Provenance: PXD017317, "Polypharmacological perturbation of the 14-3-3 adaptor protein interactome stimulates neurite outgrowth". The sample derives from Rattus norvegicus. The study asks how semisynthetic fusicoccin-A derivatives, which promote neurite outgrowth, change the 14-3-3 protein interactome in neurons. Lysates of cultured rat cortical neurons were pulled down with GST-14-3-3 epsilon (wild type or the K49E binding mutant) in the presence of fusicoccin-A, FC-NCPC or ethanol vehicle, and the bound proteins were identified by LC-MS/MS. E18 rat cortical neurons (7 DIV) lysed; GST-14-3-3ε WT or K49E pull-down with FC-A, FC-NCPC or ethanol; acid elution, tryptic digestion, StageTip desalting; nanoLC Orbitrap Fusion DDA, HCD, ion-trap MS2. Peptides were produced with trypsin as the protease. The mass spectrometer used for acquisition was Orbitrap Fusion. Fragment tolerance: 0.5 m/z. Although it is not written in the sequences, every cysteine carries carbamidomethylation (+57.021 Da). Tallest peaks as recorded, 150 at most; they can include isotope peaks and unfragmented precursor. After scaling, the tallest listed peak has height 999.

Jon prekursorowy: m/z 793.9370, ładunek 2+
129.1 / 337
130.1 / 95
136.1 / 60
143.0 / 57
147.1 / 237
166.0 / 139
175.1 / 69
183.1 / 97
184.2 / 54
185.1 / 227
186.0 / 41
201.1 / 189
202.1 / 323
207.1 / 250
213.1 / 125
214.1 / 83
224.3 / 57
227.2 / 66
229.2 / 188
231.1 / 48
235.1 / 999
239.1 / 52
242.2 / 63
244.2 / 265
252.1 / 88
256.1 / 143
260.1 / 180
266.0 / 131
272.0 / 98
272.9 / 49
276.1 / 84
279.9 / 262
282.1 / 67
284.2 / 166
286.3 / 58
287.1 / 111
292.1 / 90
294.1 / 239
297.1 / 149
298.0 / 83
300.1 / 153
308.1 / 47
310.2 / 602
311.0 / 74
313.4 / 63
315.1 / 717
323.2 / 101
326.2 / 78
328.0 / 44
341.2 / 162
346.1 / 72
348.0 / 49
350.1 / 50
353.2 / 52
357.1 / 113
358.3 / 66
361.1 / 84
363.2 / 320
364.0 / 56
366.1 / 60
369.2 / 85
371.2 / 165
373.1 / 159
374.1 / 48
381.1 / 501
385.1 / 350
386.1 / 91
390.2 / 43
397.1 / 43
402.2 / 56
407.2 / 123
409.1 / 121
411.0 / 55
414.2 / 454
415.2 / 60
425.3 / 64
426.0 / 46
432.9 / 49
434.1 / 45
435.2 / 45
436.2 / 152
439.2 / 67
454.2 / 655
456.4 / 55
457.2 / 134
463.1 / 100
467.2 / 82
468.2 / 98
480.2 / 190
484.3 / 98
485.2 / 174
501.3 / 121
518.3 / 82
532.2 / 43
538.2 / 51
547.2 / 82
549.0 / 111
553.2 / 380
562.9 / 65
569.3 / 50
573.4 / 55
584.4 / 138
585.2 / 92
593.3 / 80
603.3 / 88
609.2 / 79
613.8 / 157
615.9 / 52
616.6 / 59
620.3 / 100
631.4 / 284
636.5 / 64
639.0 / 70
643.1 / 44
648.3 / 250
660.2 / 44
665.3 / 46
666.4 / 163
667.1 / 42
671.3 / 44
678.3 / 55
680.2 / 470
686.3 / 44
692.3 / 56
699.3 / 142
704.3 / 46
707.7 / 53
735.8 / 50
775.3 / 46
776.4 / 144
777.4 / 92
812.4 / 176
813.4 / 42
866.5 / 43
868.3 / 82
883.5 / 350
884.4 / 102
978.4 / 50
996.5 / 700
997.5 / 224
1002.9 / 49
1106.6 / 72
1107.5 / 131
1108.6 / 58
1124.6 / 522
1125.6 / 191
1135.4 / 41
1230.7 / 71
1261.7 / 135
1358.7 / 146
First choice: VEPHQLAIDRPSPK (98%)
Mods: none; Monoisotopic mass: 1585.8576 Da; Precursor mass error: +1.1 ppm; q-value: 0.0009
Assignments:
  129.1 y1-H2O
  147.1 y1
  201.1 a2
  227.2 y2-NH3
  229.2 b2
  244.2 y2
  308.1 b3-H2O
  326.2 b3
  463.1 b4
  573.4 b5-H2O
  584.4 y5
  631.4 y11(2+)
  680.2 y12(2+)
  686.3 b6-H2O
  699.3 y6
  704.3 b6
  812.4 y7
  813.4 y7 13C
  866.5 y8-NH3
  883.5 y8
  884.4 y8 13C
  996.5 y9
  997.5 y9 13C
  1106.6 y10-H2O
  1124.6 y10
  1125.6 y10 13C
  1261.7 y11
  1358.7 y12